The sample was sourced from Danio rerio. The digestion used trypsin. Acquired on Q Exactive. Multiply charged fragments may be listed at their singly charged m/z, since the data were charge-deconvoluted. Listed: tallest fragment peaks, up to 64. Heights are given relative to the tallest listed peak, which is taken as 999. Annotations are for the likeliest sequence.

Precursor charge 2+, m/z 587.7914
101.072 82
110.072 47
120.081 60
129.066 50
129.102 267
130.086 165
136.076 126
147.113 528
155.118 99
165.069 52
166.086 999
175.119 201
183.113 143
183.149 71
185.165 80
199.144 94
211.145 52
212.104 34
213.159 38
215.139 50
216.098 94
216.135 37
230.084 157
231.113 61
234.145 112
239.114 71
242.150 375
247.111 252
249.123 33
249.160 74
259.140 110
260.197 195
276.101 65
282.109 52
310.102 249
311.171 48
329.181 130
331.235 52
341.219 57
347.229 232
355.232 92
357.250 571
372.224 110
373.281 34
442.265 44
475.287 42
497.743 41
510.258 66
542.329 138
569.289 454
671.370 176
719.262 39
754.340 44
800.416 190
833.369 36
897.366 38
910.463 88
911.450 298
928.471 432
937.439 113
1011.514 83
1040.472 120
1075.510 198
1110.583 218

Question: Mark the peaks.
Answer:
y3 357.250
y1 147.113
y8 928.471
y8-NH3 911.450
y1-H2O 129.102
b2 247.111
y9 1075.510
y2 260.197
y7 800.416
y6 671.370
y1-NH3 130.086
b2-CH4SO 183.113
y5 542.329
y8-H2O 910.463
y9-CH4SO 1011.514
Imm-Q 101.072
b3-CH4SO 311.171
b7-CH4SO 754.340

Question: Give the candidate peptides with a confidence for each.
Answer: VM(+15.99)QEEGQPLK - high

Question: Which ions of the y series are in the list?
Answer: y1, y2, y3, y5, y6, y7, y8 and y9.